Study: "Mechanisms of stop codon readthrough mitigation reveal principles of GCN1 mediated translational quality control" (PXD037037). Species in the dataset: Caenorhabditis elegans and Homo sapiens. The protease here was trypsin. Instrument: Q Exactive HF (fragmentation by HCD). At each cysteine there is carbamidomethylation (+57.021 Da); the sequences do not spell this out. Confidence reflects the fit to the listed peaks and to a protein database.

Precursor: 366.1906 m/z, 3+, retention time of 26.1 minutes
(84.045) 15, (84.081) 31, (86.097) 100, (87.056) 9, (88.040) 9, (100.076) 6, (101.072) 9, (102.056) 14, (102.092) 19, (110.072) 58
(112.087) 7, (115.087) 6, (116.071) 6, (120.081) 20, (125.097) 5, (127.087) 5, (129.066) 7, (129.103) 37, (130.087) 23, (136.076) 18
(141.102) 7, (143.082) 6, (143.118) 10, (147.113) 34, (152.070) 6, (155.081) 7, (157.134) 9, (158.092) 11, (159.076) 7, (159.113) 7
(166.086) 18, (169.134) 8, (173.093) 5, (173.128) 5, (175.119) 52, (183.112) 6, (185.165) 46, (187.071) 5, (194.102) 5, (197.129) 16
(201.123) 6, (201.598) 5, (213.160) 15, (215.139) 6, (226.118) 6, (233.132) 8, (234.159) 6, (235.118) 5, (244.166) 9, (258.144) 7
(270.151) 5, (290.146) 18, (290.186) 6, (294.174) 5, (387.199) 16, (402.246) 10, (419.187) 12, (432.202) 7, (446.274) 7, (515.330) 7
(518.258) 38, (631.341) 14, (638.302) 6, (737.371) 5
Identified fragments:
y1	175.12
y2	290.15
y3	387.20
y3 2+	194.10
y5	638.30
y6	737.37
y1-NH3	158.09
b2-CH4SO	183.11
Imm-L/I	86.10
Imm-N	87.06
Imm-D	88.04
Imm-H	110.07
Imm-R-NH3	112.09
Candidate sequences: {"VM[Oxidation]IVNHPDR": 0.95}
PTMs: oxidation on M2
Elemental formula: C46H77N15O14S
Calculated mass: 1095.5495 Da
Error: +0.4 ppm
Source protein: Mitochondrial import inner membrane translocase subunit TIM14 (dnj-21, P91454)
Precursor neutral mass: 1095.550 Da
Stretches of unproven order: V1-I3, N5-H6